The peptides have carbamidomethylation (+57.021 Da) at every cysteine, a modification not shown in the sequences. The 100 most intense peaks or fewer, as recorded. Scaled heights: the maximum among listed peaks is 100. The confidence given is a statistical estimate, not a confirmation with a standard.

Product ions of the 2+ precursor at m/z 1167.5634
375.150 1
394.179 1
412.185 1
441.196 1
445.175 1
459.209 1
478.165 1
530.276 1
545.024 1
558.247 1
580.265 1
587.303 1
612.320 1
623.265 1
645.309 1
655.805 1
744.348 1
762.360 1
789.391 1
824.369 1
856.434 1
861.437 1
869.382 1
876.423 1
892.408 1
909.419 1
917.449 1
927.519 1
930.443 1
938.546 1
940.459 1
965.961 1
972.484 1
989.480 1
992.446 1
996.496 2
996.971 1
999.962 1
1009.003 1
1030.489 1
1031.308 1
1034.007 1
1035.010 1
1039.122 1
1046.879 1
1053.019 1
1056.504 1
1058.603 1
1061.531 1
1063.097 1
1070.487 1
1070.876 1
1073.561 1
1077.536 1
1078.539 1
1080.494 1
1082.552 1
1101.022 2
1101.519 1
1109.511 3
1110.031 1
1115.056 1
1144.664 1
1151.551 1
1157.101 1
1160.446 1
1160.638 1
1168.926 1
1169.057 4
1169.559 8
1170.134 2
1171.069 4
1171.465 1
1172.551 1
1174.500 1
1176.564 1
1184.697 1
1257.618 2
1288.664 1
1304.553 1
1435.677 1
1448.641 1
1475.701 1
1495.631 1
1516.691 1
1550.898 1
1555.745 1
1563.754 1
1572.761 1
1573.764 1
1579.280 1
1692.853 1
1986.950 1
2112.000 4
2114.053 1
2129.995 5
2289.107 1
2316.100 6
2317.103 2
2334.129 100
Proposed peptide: TEIDKPSQMQVTDVQDNSISV, high, 90%
Mods: none | Calculated monoisotopic mass: 2333.1057 Da | Error: +2.8 ppm | Intensity explained: 63% | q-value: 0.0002 | Organism: Homo sapiens | Neutral mass: 2333.112 Da | Residues whose order the peaks leave open: T1-D4, P6-Q8, T12-D13, Q15-I19, S20-V21
Peak assignments:
mz,ion
2334.129,precursor+
2129.995,b19+
2112.000,b19-H2O+
1257.618,b11+
587.303,b5+
1572.761,b14+
999.962,b18-H2O++
459.209,b4+
1176.564,y11+
861.437,y8+
762.360,y7+
441.196,b4-H2O+
1435.677,y13+
1573.764,b14+ M+1
1056.504,b19-H2O++
1030.489,b9+
744.348,y7-H2O+
1555.745,b14-NH3+

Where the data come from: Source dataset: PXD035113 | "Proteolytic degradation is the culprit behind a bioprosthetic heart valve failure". Organism of origin: Homo sapiens. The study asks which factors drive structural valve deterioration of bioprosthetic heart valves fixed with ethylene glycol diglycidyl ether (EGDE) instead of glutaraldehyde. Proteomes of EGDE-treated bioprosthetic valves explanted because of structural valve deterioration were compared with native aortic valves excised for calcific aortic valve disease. Enzymatic digestion was performed using trypsin. MS used: maXis.